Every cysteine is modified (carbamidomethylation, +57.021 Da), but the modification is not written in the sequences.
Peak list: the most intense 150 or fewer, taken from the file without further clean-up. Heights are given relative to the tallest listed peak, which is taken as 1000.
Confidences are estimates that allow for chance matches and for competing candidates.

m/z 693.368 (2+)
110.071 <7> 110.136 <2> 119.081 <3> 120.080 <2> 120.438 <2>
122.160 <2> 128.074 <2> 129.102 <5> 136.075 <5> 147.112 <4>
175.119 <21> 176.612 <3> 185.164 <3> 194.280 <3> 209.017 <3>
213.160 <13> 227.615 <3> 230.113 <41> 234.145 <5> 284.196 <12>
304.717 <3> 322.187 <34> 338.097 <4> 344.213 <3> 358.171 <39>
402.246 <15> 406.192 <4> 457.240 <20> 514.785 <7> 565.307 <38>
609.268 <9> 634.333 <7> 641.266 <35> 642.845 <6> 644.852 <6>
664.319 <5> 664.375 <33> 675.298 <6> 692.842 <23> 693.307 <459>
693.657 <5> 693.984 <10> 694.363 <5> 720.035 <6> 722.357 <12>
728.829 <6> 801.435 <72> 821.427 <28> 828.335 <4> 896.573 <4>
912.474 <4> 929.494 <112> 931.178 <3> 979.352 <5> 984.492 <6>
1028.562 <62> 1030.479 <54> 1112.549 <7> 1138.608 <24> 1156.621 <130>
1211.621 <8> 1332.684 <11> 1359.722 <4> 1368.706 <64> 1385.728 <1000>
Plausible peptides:
- TQQVQHVYQVR, 99%
PTMs: none; Formula: C60H96N20O18; Calculated monoisotopic mass: 1384.7211 Da; Share of listed intensity explained: 66%; Source protein: Integrin alpha-L (Itgal, P24063); Position in protein: 942-952; Taxon: Mus musculus; Precursor neutral mass: 1384.721 Da; Order not fixed by the main ion series: none
What each peak is:
110.071,imm(H)
136.075,imm(Y)
175.119,y1
230.113,b2
358.171,b3
402.246,y3
457.240,b4
514.785,y8(2+)
565.307,y4
634.333,y10-NH3(2+)
642.845,y10(2+)
664.375,y5
694.363,a6
722.357,b6
801.435,y6
821.427,b7
912.474,y7-NH3
929.494,y7
984.492,b8
1028.562,y8
1112.549,b9
1156.621,y9
1211.621,b10
1385.728,prec

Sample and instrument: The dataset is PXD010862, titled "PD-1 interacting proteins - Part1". The sample originates from Mus musculus. The sample: material: CD4+ effector T cells; extract: Strep-Tactin affinity purification of PD-1 complexes. Enzymatic digestion was performed using trypsin. Spectra from Orbitrap Fusion Lumos. Charge deconvolution was applied to those fragments whose charge was readable.